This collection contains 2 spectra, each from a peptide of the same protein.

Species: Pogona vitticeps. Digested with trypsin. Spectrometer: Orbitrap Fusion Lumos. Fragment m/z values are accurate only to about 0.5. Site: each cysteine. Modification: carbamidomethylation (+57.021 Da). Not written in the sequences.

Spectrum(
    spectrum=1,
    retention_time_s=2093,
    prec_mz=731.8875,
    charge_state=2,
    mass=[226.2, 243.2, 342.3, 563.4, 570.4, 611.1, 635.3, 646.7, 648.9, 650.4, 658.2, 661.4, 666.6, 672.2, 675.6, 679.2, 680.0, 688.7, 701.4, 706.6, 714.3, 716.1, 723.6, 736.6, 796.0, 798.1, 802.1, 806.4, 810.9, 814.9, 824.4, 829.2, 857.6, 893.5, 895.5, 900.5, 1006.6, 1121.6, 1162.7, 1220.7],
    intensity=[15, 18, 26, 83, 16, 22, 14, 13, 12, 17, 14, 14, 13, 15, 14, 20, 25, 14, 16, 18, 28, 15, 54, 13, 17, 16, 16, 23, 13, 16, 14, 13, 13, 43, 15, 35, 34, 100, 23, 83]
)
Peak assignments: 226.2 b2-NH3; 243.2 b2; 342.3 b3; 563.4 y4; 570.4 b5; 611.1 y10 2+; 661.4 y5-NH3; 806.4 y6; 893.5 y7; 900.5 b8; 1006.6 y8; 1121.6 y9; 1220.7 y10
Peptide call: NKVDLSQDPKYR
Reliability: firm

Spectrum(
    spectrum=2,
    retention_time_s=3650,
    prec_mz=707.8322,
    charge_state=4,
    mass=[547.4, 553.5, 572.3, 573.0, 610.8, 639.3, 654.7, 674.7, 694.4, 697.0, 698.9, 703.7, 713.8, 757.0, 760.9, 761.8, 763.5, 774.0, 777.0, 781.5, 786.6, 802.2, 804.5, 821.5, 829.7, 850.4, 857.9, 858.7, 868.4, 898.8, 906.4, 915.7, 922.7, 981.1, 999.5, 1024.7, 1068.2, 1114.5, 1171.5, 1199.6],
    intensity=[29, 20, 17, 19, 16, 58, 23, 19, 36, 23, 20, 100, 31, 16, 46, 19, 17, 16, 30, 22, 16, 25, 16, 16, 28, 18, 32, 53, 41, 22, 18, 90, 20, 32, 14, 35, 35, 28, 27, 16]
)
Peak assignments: 547.4 b5 or y14-H2O 3+; 553.5 y14 3+; 572.3 y15 3+; 610.8 y16 3+ or y10 2+; 654.7 b12 2+ or y17 3+; 694.4 b6; 703.7 parent-H2O 4+; 760.9 y13 2+; 777.0 b14 2+; 781.5 b7; 786.6 b21 3+; 821.5 y7; 829.7 y14 2+; 850.4 b8-H2O; 857.9 y15 2+; 868.4 b8; 906.4 y16-H2O 2+; 915.7 y16 2+; 981.1 y17 2+; 999.5 b9; 1024.7 y18 2+; 1068.2 y19 2+; 1114.5 b10; 1171.5 b11
Peptide call: RMTSAFSSMDGHEDGRELDFSALLR
Reliability: firm

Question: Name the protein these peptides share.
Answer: Myosin-binding protein C, cardiac-type (MYBPC3, A0ABM5F9V1).

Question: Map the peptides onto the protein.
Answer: RMTSAFSSMDGHEDGRELDFSALLR (289-313), NKVDLSQDPKYR (1232-1243).

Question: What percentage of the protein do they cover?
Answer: Of 1289 residues, they cover 37 (3%).